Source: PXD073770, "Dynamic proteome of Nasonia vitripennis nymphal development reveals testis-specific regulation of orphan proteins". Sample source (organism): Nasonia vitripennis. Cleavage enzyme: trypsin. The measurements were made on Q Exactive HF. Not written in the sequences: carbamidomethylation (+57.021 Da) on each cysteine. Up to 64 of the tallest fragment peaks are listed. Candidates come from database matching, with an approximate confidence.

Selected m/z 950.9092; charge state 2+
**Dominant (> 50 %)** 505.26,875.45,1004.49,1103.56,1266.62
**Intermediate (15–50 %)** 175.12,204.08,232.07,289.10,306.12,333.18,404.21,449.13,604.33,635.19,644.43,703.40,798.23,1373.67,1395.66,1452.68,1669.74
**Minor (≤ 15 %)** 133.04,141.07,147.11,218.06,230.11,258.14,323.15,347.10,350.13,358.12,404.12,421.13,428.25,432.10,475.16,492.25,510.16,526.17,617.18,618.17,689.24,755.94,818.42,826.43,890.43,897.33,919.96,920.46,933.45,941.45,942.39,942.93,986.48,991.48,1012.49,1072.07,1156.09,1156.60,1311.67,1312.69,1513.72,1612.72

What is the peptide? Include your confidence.
CAGCGEYVEGDVVTAGEK (0.99)

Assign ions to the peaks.
- y1, 147.11
- y3, 333.18
- y4, 404.21
- y5, 505.26
- y6, 604.33
- y7, 703.40
- y8, 818.42
- y9, 875.45
- y10, 1004.49
- y11, 1103.56
- y12, 1266.62
- y13, 1395.66
- y14, 1452.68
- y15, 1612.72
- y16, 1669.74
- b2, 232.07
- b3, 289.10
- b4, 449.13
- b6, 635.19
- y2-18, 258.14
- y10-18, 986.48
- b6-18, 617.18
- a1, 133.04
- a2, 204.08
- a4, 421.13
- precursor-17^2, 942.39
- GC internal, 218.06
- TAG internal, 230.11
- CGE internal, 347.10
- GEY internal, 350.13
- GCGE internal, 404.12
- CGEY internal, 510.16

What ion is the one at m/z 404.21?
It is y4 at m/z 404.21: the last 4 residues (AGEK), charge 1+.

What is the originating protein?
Actin-binding LIM protein 2 (A0A7M7H5L4), residues 118 to 135; the same sequence is also encoded elsewhere (other genes: 11).

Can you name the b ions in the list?
b2, b3, b4 and b6.

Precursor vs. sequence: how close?
The m/z calculates to 950.9062, so the error is +3.1 ppm.